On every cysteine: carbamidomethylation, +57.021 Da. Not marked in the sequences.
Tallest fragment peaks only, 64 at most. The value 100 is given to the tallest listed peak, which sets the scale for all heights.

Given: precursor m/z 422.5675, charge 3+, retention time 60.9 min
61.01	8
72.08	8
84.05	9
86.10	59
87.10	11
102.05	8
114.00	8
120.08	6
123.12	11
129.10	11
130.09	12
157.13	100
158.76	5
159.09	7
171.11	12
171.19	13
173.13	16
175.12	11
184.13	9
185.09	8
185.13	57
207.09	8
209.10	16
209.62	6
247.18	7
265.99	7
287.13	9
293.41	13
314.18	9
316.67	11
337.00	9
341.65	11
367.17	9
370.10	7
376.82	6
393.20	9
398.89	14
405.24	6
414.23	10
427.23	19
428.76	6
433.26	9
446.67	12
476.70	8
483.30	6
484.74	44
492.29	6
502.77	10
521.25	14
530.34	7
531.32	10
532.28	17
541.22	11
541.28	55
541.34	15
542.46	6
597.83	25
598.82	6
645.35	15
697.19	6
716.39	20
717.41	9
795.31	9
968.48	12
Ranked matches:
#1 ALLDHADLLER (near certain, 99%)
Modifications: none
Precursor mass error: +2.5 ppm
Matched intensity: 53%
Source protein: tRNA-guanine(15) transglycosylase (tgt, I3R6C8)
Position in protein: 348-358
Precursor neutral mass: 1264.681 Da
Residues whose order the peaks leave open: L8-E10
Peak labels: {"Imm-E-H2O": 84.05, "Imm-L/I": 86.10, "a2": 157.13, "y1": 175.12, "b2": 185.13, "y2-NH3": 287.13, "y5-H2O++": 314.18, "y10+++": 398.89, "y7++": 427.23, "y8++": 484.74, "y4": 530.34, "b5-H2O": 532.28, "y9++": 541.28, "y10++": 597.83, "y5": 645.35, "y6": 716.39, "y8": 968.48}

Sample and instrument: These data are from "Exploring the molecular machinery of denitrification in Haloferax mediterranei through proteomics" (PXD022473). Material from Haloferax mediterranei ATCC 33500 was analysed. Proteins were proteolysed with trypsin. These are CID spectra.